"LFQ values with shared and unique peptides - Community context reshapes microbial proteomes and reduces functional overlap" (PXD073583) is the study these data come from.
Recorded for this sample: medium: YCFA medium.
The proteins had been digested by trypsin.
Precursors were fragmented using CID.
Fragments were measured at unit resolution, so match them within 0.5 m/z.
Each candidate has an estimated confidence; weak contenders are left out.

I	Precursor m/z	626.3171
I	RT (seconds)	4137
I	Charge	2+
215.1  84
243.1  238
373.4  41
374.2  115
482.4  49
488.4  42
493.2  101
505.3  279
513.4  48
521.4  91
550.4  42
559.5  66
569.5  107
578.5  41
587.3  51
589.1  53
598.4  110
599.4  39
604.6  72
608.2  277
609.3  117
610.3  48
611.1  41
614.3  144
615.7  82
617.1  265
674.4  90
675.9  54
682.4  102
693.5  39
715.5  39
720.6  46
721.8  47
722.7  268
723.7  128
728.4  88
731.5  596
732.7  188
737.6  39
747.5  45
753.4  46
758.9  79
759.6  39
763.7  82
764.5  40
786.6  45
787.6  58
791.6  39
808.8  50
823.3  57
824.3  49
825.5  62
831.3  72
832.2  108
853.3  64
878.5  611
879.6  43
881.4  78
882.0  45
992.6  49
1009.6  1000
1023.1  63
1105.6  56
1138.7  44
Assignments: y3 +LLK (373.4) | y4 +D (488.4) | y5 +A (559.5) | y6 +D (674.4) | y7 +G (731.5) | y8 +F (878.5) | y9 +M (1009.6) | y9++ (505.3) | y10 +E (1138.7) | b2 +LE (243.1) | b3 +M (374.2) | b4 +F (521.4) | b6 +GD (693.5) | b10 (1105.6) | a2 (215.1) | a4 (493.2) | a5 (550.4) | parent-H2O++ (617.1) | y8 iso1 (879.6)
Possible sequences: {"LEMFGDADLLK": "confident"}
Calculated mass: 1250.6217 Da
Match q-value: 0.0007
Protein match: Glycogen synthase (glgA, A0A1M5X2V7)
Location: 195-205
Order taken from the database: none